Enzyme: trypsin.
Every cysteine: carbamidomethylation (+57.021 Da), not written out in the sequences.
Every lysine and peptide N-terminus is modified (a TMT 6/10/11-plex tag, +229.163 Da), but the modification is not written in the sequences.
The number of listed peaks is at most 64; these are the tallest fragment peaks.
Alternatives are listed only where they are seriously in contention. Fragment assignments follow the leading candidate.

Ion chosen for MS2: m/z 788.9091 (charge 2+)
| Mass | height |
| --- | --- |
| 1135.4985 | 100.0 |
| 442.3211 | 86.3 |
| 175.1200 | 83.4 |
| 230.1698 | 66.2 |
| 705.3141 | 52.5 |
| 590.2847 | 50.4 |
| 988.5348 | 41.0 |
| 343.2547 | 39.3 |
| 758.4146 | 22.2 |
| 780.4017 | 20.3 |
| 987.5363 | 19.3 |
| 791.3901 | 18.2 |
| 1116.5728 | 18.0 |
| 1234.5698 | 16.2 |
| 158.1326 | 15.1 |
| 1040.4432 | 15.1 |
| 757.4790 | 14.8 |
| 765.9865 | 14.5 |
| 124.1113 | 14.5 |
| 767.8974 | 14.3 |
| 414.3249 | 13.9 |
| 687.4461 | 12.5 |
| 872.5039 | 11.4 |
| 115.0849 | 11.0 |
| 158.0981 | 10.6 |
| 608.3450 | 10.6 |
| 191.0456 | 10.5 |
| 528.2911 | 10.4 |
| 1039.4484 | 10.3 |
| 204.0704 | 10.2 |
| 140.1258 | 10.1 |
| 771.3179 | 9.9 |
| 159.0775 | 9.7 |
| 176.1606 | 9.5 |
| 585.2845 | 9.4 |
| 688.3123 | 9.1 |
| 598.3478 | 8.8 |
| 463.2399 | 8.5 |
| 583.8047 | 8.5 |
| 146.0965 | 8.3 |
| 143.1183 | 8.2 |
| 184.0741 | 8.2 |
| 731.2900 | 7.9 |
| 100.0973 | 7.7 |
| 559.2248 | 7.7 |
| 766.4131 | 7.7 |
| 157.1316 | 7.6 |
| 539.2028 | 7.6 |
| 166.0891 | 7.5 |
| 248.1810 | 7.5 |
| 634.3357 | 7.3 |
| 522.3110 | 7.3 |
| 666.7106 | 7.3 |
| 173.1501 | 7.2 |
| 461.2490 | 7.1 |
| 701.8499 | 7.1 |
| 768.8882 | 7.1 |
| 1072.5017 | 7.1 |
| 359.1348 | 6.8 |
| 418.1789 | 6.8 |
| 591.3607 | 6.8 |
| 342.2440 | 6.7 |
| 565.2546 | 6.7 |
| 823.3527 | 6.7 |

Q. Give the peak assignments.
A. 175.1200 -> y1; 461.2490 -> y4; 590.2847 -> y5; 705.3141 -> y6; 1135.4985 -> y10; 1234.5698 -> y11; 343.2547 -> b1; 442.3211 -> b2; 757.4790 -> b5; 872.5039 -> b6; 987.5363 -> b7; 1116.5728 -> b8; 414.3249 -> a2; 780.4017 -> precursor-NH3^2; 159.0775 -> internal GT; 230.1698 -> tag ion

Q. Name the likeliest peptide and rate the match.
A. LVPFADDEGTQR
Match probability: 99%

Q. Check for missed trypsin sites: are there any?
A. No site was missed.